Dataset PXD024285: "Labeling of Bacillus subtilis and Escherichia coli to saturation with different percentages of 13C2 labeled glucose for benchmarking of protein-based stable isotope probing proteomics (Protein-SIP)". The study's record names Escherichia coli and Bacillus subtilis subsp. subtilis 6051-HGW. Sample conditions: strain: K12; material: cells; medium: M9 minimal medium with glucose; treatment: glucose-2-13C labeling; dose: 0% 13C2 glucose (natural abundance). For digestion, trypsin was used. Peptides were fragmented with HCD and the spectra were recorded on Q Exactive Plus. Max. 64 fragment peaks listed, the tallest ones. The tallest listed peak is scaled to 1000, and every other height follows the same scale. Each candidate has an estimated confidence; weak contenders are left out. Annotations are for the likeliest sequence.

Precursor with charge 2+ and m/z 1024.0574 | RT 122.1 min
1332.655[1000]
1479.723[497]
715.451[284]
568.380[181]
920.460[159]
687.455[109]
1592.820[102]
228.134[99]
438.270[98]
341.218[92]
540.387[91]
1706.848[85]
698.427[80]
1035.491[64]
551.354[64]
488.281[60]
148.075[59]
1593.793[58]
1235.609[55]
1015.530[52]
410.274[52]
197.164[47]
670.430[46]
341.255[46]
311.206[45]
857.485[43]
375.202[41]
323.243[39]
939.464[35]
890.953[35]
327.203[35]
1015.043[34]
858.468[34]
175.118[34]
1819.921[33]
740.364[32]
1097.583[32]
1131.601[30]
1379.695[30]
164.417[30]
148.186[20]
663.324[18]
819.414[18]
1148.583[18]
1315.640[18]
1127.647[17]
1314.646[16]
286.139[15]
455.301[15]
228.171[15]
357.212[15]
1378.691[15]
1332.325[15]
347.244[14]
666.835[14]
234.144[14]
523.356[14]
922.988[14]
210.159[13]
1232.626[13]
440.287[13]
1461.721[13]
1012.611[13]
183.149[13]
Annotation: 175.118 = y1 +R, 663.324 = y6, 819.414 = y8 +GV, 920.460 = y9 +T, 1035.491 = y10 +D, 1148.583 = y11 +I, 1235.609 = y12 +S, 1332.655 = y13 +P, 666.835 = y13^2+, 1479.723 = y14 +F, 740.364 = y14^2+, 1592.820 = y15 +I, 1706.848 = y16 +N, 1819.921 = y17 +L, 228.171 = b2 +KV, 341.255 = b3 +L, 455.301 = b4 +N, 568.380 = b5 +I, 715.451 = b6 +F, 1012.611 = b9 +PSI, 1127.647 = b10 +D, 1314.646 = y13-H2O, 1315.640 = y13-NH3, 1461.721 = y14-H2O, 210.159 = b2-H2O, 323.243 = b3-H2O, 438.270 = b4-NH3, 551.354 = b5-NH3, 698.427 = b6-NH3, 540.387 = a5, 687.455 = a6, 1015.043 = prec-H2O^2+, 1015.530 = prec-NH3^2+, 228.134 = LN internal, 327.203 = VLN internal, 341.218 = LNI internal, 375.202 = NIF internal, 440.287 = VLNI internal
Peptide candidates:
* KVLNIFPSIDTGVC[Carbamidomethyl]AASVR	99%
Monoisotopic mass: 2046.0932 Da; Error: +3.4 ppm; Cleavages seen: 12 of 18; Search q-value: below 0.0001; Taxon: Escherichia coli; Neutral mass: 2046.100 Da